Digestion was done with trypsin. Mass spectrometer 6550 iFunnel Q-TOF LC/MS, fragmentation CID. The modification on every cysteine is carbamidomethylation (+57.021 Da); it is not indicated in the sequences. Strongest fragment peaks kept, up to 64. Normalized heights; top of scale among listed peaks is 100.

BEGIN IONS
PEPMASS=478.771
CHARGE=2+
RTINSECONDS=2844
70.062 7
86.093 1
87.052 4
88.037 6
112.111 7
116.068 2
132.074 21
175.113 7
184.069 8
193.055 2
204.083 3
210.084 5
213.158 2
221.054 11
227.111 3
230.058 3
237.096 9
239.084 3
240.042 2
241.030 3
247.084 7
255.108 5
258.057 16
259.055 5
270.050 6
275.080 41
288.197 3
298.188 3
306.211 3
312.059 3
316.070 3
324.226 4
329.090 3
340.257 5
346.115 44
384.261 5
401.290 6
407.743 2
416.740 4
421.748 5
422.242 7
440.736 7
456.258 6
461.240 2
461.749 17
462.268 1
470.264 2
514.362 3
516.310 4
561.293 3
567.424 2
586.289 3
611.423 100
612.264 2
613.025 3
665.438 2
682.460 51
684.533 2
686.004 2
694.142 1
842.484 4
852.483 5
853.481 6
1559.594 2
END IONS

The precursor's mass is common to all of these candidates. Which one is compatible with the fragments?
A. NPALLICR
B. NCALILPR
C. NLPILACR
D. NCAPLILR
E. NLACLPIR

Candidate D: NCAPLILR.

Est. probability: 99%
Annotated peaks:
247.084,a2
258.057,b2-NH3
275.080,b2
306.211,y5++
324.226,internal PLI
329.090,b3-NH3
340.257,internal LIL
346.115,b3
384.261,y3-NH3
401.290,y3
421.748,y7++
470.264,p-NH3++
514.362,y4
611.423,y5
665.438,y6-NH3
682.460,y6
842.484,y7